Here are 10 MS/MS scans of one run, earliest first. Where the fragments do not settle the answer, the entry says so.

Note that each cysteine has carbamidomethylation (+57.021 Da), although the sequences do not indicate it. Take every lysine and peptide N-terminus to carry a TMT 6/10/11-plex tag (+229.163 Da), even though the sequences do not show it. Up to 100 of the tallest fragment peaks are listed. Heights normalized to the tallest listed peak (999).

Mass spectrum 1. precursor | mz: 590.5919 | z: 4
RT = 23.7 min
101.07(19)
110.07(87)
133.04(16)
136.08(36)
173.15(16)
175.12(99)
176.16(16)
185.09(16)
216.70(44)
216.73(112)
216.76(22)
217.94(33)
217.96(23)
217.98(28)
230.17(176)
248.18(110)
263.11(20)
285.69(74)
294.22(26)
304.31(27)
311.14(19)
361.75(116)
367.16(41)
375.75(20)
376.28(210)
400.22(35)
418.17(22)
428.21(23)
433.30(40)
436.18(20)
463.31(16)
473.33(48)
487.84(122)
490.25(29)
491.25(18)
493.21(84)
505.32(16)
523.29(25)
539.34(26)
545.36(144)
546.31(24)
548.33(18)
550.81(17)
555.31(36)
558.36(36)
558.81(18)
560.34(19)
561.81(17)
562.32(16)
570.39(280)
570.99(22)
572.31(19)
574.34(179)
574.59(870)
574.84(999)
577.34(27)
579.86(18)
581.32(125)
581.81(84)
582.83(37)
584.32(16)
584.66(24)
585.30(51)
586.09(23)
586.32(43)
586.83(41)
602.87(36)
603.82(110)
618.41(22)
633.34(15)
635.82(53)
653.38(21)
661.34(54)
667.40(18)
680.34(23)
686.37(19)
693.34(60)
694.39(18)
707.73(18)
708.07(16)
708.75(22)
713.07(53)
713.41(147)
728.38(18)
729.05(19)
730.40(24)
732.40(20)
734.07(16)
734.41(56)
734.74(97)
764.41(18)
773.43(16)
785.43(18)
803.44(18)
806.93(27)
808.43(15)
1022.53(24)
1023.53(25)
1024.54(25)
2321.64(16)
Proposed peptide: KYM[+15.9949]EEN[+0.9840]DQLKK - moderate
Assigned peaks: parent-CH4SO++++ M+1 = 574.84, parent-CH4SO++++ = 574.59, y1 = 376.28, whole tag = 230.17, y5++ = 545.36, y4++ = 487.84, b7++ = 693.34, b6++ = 635.82, y6++ = 602.87, imm(Y) = 136.08, b1++ = 294.22, parent-H2O++++ = 586.09, b2++ = 375.75, imm(Q) = 101.07, y7++ = 667.40

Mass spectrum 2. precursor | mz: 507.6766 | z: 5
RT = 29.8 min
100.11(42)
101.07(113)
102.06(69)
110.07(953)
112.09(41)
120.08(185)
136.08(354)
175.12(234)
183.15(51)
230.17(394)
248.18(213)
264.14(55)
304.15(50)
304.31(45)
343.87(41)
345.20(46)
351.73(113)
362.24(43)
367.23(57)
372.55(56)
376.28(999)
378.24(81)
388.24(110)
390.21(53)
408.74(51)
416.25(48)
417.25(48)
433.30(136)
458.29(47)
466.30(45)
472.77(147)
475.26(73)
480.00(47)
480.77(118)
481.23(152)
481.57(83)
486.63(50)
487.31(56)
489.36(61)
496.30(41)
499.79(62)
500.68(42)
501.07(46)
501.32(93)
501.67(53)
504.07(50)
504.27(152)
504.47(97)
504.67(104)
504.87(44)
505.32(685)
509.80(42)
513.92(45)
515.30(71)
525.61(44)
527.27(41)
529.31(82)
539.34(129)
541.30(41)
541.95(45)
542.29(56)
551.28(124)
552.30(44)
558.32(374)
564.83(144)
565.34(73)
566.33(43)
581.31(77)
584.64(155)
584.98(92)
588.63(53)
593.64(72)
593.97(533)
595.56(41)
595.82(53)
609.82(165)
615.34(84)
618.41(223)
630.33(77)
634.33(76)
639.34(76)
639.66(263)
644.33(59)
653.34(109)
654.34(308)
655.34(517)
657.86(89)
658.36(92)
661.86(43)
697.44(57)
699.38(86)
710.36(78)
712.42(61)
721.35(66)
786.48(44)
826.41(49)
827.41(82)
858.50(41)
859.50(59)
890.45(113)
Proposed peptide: unassigned

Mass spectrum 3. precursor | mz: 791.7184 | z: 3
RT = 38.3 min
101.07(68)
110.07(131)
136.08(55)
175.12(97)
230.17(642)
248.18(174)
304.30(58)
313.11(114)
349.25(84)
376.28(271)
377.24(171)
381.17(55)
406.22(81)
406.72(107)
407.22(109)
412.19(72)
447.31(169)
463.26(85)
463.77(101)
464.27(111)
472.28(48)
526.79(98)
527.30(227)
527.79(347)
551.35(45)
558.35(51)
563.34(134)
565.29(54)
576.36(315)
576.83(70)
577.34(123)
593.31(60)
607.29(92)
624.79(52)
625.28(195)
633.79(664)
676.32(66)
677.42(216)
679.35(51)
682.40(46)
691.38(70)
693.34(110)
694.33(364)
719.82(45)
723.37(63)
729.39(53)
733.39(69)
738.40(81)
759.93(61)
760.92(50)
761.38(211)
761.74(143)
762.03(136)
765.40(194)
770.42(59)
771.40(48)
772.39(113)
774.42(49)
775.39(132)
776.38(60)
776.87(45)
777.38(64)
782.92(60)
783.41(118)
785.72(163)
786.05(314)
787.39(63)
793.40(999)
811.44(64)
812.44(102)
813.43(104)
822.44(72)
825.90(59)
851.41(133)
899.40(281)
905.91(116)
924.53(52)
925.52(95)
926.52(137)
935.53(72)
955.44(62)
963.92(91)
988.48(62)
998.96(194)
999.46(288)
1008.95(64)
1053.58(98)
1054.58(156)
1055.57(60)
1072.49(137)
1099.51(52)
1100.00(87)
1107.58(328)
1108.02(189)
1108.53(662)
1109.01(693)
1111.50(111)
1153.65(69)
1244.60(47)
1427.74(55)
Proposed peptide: FSVCVLGDQQHCDEAK, carrying a sodium ion in place of a proton (+21.982 Da) at an undetermined site - strong
Assigned peaks: whole tag = 230.17, y3 = 576.36, parent-NH3+++ = 786.05, b15++ = 999.46, b13++ = 899.40, y1 = 376.28, y15++ = 998.96, b1 = 377.24, y2 = 447.31, parent-H2O+++ = 785.72, b3 = 563.34, y5 = 851.41, imm(H) = 110.07, y13++ = 905.91, b2 = 464.27, b14++ = 963.92, a1 = 349.25, b6 = 935.53, b5 = 822.44, y4 = 691.38, imm(Q) = 101.07, b4 = 723.37, y6 = 988.48, y14++ = 955.44, y12++ = 825.90, y7-NH3 = 1099.51, y3-H2O = 558.35, y8 = 1244.60, y10++ = 719.82

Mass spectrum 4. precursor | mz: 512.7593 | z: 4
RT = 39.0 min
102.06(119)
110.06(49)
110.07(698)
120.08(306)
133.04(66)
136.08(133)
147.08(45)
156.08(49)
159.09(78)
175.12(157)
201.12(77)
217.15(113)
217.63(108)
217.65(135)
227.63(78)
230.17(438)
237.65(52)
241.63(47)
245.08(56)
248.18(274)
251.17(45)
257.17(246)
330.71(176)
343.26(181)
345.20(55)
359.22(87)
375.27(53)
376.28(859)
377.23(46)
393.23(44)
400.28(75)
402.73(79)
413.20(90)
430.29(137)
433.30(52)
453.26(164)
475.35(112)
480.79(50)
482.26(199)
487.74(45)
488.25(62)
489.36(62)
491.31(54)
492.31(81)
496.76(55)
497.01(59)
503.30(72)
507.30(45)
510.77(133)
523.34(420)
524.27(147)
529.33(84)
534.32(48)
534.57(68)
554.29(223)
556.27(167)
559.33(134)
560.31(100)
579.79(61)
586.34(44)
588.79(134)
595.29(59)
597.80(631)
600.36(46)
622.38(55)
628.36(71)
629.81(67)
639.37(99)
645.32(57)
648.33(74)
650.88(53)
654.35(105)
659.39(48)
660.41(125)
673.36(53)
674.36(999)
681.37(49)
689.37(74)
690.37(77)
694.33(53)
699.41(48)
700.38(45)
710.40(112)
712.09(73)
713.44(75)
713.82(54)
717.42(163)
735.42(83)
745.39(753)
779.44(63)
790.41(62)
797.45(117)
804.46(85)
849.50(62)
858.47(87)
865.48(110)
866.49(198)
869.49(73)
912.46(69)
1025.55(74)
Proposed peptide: LWCTFHDQSM[+15.9949]VK with a sodium ion in place of a proton (+21.982 Da) (unlocalised) - strong
Assigned peaks: y1 = 376.28, imm(H) = 110.07, whole tag = 230.17, imm(F) = 120.08, b1 = 343.26, y7++ = 556.27, y7-CH4SO++ = 524.27, y2 = 475.35, b2 = 529.33, imm(W) = 159.09, b3 = 689.37, y8++ = 629.81, imm(C(cam)) = 133.04, b4 = 790.41, parent-CH4SO++++ M+1 = 497.01, parent-CH4SO++++ = 496.76, y3 = 622.38, b9++ = 713.82, y6++ = 487.74

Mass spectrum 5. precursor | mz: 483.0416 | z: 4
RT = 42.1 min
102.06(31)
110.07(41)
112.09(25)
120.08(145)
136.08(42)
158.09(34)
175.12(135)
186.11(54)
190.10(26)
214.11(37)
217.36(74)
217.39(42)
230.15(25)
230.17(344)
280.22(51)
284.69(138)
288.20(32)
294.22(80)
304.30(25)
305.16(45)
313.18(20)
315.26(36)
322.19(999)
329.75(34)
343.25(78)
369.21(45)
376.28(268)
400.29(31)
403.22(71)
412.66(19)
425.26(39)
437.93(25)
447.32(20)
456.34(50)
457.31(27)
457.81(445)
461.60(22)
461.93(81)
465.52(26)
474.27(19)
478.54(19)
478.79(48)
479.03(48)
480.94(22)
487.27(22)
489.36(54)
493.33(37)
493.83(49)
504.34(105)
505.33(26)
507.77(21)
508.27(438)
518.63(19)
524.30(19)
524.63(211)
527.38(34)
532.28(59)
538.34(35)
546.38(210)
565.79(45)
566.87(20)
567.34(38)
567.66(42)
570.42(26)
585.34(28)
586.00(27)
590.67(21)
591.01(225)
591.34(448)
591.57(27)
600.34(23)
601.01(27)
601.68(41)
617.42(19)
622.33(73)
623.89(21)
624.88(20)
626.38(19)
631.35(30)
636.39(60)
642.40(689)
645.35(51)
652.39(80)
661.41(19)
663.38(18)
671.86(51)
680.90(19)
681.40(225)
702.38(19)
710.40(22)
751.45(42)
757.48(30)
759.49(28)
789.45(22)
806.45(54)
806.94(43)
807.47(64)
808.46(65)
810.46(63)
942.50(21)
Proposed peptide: KVINAFDDGLK + a sodium ion in place of a proton (+21.982 Da) (site open) - weak
Assigned peaks: whole tag = 230.17, y1 = 376.28, y3 = 546.38, imm(F) = 120.08, b1++ = 294.22, y9++ = 622.33, y2 = 489.36, y10++ = 671.86, parent-NH3++++ = 478.79, parent-NH3++++ M+1 = 479.03, y8++ = 565.79, b3++ = 400.29, parent-H2O++++ = 478.54, y4 = 661.41

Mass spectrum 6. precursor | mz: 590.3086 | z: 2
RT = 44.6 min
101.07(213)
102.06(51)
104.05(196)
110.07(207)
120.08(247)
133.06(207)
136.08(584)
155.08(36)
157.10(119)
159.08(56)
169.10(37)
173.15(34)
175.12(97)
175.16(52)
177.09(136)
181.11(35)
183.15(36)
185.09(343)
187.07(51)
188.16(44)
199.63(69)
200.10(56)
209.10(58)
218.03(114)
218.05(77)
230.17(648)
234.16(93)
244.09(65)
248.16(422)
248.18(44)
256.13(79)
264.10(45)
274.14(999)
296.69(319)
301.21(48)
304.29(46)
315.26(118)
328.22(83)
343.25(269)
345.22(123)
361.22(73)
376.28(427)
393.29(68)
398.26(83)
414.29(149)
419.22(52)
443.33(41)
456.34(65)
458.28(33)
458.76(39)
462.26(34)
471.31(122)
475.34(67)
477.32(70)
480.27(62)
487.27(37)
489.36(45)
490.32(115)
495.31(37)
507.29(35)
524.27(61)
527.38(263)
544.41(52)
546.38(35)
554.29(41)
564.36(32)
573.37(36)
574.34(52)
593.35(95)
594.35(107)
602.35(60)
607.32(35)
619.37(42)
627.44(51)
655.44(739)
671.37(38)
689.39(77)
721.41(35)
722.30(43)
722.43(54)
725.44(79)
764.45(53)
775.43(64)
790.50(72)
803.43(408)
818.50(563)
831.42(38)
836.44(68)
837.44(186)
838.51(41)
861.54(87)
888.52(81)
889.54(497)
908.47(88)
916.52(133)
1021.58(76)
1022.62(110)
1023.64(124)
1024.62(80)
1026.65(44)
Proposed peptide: IQMSNLMN - moderate
Assigned peaks: whole tag = 230.17, b5 = 803.43, b1 = 343.25, imm(Q) = 101.07, y1 = 133.06, imm(M) = 104.05, b6 = 916.52, b2 = 471.31, a1 = 315.26, a6 = 888.52, b4 = 689.39, a5 = 775.43, b3 = 602.35, y2 = 264.10

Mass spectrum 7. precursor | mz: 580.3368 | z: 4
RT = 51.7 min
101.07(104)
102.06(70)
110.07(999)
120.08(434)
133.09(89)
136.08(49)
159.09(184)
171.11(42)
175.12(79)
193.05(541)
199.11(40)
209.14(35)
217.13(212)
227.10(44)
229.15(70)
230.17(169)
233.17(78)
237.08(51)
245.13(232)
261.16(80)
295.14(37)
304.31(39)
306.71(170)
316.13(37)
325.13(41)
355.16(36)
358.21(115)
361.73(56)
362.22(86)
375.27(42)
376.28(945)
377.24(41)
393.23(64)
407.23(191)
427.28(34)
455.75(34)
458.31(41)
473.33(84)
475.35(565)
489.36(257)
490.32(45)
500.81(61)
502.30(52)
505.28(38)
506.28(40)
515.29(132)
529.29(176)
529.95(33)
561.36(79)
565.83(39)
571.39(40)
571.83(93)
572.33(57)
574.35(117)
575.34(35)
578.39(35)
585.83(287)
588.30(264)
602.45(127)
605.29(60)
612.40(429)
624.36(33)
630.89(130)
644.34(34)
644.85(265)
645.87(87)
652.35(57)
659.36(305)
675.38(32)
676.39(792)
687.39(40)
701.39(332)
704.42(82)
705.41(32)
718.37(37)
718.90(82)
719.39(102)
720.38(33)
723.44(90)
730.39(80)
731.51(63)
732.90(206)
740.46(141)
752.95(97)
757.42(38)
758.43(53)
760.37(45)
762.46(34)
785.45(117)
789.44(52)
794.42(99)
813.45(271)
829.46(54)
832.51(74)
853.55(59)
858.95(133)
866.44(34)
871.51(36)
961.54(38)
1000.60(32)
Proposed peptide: FLADHPFLFFIQHVK selected as M+1 - very strong
Mods: only the fixed ones
Calculated monoisotopic mass: 2316.3189 Da
Protein's organism: Rattus norvegicus
Assigned peaks: imm(H) = 110.07, y1 = 376.28, b4 = 676.39, y2 = 475.35, imm(F) = 120.08, y3 = 612.40, b9++ = 659.36, b8++ = 585.83, b5 = 813.45, internal PF = 245.13, internal PF-CO = 217.13, b10++ = 732.90, b5++ = 407.23, b7++ = 529.29, y3++ = 306.71, whole tag = 230.17, y4 = 740.46, y8++ = 630.89, a5 = 785.45, y7++ = 574.35, internal PFL = 358.21, imm(Q) = 101.07, y10++ = 752.95, y4-NH3 = 723.44, y4-NH3++ = 362.22, y9++ = 704.42, internal FL = 261.16, b3 = 561.36, internal FL-CO = 233.17, y6++ = 500.81, y5 = 853.55, internal PFLFF = 652.35, y10+++ = 502.30, b11++ = 789.44, b2 = 490.32, b1 = 377.24, internal PFLF M+1 = 506.28, internal PFLF = 505.28, internal FF = 295.14, b6++ = 455.75, y5++ = 427.28

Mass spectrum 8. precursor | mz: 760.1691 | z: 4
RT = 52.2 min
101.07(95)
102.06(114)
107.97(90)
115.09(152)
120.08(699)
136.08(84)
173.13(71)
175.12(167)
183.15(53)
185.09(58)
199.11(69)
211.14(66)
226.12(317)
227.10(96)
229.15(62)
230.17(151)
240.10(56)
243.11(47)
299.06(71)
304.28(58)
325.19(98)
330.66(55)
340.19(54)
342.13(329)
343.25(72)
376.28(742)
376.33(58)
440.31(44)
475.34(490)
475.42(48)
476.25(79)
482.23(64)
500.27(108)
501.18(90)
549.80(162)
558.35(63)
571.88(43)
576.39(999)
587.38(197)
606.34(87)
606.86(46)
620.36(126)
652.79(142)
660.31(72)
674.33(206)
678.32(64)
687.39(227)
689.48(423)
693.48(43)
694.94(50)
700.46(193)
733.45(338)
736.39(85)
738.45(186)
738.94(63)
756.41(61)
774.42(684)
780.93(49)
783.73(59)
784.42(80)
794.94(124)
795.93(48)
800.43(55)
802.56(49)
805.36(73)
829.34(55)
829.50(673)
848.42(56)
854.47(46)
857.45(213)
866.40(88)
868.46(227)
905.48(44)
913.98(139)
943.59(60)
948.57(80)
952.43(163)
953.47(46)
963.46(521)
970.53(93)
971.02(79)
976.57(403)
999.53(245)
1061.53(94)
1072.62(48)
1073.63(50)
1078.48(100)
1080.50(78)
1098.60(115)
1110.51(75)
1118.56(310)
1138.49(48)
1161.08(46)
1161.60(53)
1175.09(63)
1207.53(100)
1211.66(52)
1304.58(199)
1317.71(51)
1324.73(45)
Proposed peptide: LSQESPQVLLNQFPCENLLTVK plus a sodium ion in place of a proton (+21.982 Da), site not determined - strong
Protein's organism: Rattus norvegicus
Assigned peaks: y3 = 576.39, y1 = 376.28, imm(F) = 120.08, b5 = 774.42, y2 = 475.34, y4 = 689.48, b7 = 999.53, b4 = 687.39, y12++ = 857.45, whole tag = 230.17, y13++ = 913.98, b8 = 1098.60, imm(E) = 102.06, internal PQV = 325.19, imm(Q) = 101.07, y14++ = 970.53, y10++ = 736.39, b1 = 343.25, b3 = 558.35, b5-H2O = 756.41, y12-H2O++ = 848.42, y11++ = 800.43, y5 = 802.56, y9 = 1324.73, y13-NH3++ = 905.48

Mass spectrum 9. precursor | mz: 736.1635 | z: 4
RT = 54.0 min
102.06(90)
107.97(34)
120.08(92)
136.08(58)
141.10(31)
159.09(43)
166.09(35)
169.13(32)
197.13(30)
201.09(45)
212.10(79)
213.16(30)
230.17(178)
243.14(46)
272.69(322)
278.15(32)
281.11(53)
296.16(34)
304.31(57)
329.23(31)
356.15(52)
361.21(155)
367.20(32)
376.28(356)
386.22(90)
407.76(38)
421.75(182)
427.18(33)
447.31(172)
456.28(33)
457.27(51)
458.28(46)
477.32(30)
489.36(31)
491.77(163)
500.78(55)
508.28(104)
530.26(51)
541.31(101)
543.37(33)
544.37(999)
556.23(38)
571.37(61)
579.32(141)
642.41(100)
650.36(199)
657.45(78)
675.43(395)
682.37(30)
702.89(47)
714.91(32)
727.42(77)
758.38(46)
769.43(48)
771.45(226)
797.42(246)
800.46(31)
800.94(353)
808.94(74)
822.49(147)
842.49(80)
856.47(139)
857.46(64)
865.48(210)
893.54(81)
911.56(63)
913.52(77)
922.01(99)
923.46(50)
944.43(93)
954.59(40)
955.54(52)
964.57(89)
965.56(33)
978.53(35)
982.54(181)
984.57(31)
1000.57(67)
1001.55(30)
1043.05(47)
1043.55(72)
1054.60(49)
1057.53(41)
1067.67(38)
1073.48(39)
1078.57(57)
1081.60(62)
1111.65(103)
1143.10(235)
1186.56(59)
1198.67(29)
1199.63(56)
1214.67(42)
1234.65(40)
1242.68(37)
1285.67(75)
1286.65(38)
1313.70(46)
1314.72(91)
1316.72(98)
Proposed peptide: EVLAEAASVLEPVGLPEEAELPAK + a sodium ion in place of a proton (+21.982 Da) (site open) - strong
Protein's organism: Rattus norvegicus
Assigned peaks: y3 = 544.37, y1 = 376.28, y13++ = 800.94, y3++ = 272.69, b5 = 771.45, y14++ = 865.48, b8-H2O = 982.54, whole tag = 230.17, y2 = 447.31, y14-H2O++ = 856.47, b4 = 642.41, y15++ = 922.01, imm(E) = 102.06, b6 = 842.49, y4 = 657.45, b7 = 913.52, b8 = 1000.57, b9-H2O = 1081.60, b3 = 571.37, y11++ = 702.89, b2 = 458.28, internal LE = 243.14, internal AE = 201.09, y9 = 1234.65, y22++ = 1242.68, a3 = 543.37, internal PV-CO = 169.13, y4++ = 329.23, internal PV = 197.13, internal VL = 213.16

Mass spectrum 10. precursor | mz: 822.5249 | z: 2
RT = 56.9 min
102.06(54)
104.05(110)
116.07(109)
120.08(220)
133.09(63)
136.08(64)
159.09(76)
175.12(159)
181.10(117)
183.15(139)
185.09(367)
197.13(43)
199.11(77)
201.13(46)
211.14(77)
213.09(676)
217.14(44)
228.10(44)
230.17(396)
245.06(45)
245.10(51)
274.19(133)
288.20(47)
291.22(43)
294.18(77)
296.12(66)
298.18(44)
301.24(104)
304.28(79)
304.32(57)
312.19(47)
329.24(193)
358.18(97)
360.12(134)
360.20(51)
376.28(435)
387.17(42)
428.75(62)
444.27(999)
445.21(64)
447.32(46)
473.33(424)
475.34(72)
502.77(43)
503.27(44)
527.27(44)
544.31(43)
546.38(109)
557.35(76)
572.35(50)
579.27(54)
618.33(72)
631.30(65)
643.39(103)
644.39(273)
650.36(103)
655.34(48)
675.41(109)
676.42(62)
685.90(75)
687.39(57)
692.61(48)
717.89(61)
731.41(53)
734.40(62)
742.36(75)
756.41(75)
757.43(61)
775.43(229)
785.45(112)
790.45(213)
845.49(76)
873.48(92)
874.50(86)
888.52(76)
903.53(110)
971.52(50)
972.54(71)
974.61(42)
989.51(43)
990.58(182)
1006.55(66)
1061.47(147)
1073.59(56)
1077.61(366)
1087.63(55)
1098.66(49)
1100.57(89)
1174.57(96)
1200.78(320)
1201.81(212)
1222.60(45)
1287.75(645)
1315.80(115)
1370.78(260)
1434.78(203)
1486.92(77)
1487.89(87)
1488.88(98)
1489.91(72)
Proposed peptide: VN[+0.9840]LLSVLEAVK - very strong
Mods: deamidation on N2
Calculated monoisotopic mass: 1643.0275 Da
Assigned peaks: b2 = 444.27, y1 = 376.28, whole tag = 230.17, y9 = 1200.78, b1 = 329.24, y10 = 1315.80, y3 = 546.38, a1 = 301.24, b3 = 557.35, y2 = 475.34, imm(E) = 102.06, b8 = 1098.66, y7 = 974.61

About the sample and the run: Taxonomy: Rattus norvegicus. Experimental condition: material: adenohypophysis; multiplexed conditions: negative control and GnRH (gonadorelin) treated. Protein digestion was performed with trypsin. Acquired on Q Exactive HF with HCD.